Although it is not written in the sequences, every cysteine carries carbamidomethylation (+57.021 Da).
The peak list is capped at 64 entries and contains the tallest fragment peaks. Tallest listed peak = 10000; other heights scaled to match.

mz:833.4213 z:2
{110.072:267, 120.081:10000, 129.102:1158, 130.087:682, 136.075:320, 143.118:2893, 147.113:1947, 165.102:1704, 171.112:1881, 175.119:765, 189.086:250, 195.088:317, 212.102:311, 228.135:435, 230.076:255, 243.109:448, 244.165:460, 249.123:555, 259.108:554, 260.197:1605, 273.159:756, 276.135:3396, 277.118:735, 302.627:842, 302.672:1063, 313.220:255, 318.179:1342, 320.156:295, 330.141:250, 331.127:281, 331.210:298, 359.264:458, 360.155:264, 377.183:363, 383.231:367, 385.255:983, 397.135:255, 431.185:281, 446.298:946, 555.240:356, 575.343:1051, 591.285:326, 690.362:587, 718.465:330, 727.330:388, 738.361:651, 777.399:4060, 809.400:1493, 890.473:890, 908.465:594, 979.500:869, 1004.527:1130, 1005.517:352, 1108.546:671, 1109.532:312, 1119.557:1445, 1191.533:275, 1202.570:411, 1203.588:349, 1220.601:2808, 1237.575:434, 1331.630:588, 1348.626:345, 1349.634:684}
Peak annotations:
- 147.113: y1 +K
- 260.197: y2 +I
- 359.264: y3 +V
- 446.298: y4 +S
- 575.343: y5 +E
- 690.362: y6 +D
- 777.399: y7 +S
- 890.473: y8 +I
- 1004.527: y9 +N
- 1119.557: y10 +D
- 1220.601: y11 +T
- 171.112: b2 +GI
- 318.179: b3 +F
- 129.102: y1-H2O
- 130.087: y1-NH3
- 1202.570: y11-H2O
- 1203.588: y11-NH3
- 1331.630: y12-NH3
- 143.118: a2
- 228.135: int. NI
- 230.076: int. DN
- 276.135: int. FQ
- 331.127: int. TDN
- 377.183: int. FQT
- 120.081: Imm-F
ID: GIFQTDNISDESVIK, very strong
Molecular formula: C72H116N18O27 | Monoisotopic mass: 1664.8257 Da | Species: Brachypodium distachyon | Observed mass: 1664.828 Da
Apparently also in the isolation window: TSNQEEAVAFMEGVR (2+), giving y1 175.119, b2 189.086, y3 331.210, y6 738.361, y7 809.400, y8 908.465, y9 979.500, y10 1108.546

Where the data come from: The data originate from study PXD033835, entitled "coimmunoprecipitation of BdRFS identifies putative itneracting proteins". This one is from Brachypodium distachyon. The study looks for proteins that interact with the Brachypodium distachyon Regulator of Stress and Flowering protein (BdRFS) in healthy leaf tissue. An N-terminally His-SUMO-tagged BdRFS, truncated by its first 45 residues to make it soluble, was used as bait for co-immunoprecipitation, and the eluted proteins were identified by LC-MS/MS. Sample details: material: leaf; health: healthy; extract: co-immunoprecipitation eluate, in-gel trypsin digest. Digest: trypsin. Data were collected with HCD fragmentation on Q Exactive HF.